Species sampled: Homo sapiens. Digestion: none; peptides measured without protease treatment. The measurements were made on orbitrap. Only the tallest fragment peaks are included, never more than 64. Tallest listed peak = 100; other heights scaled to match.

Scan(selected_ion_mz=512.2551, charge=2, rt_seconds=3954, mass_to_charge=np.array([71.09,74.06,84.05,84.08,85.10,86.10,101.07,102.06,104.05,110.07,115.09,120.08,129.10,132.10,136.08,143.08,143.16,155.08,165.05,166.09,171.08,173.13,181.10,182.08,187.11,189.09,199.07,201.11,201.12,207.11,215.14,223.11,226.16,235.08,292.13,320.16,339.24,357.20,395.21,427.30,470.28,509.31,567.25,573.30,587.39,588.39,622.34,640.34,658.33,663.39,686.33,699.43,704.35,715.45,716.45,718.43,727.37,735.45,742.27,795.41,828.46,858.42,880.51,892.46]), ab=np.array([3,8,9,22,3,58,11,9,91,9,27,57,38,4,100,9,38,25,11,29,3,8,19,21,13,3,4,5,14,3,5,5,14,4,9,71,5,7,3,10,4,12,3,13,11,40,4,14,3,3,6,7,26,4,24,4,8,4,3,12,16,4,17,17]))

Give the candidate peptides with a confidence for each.
MPKISM[Oxidation]PGF
Confidence: near certain, 99%

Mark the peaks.
immonium M at 104.05 | y3+ at 320.16 | immonium L/I at 86.10 | immonium F at 120.08 | y1+ at 166.09 | b6+ at 704.35 | immonium K-NH3 at 84.08 | y8+ at 892.46 | y8-CH4SO+ at 828.46 | int PKISM[Oxidation] at 573.30 | y7+ at 795.41 | b3+ at 357.20 | b6-H2O+ at 686.33 | y2+ at 223.11 | int PKI at 339.24 | a2+ at 201.11 | b8+ at 858.42 | b4+ at 470.28

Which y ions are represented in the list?
y1, y2, y3, y7 and y8.

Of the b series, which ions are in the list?
b3, b4, b6 and b8.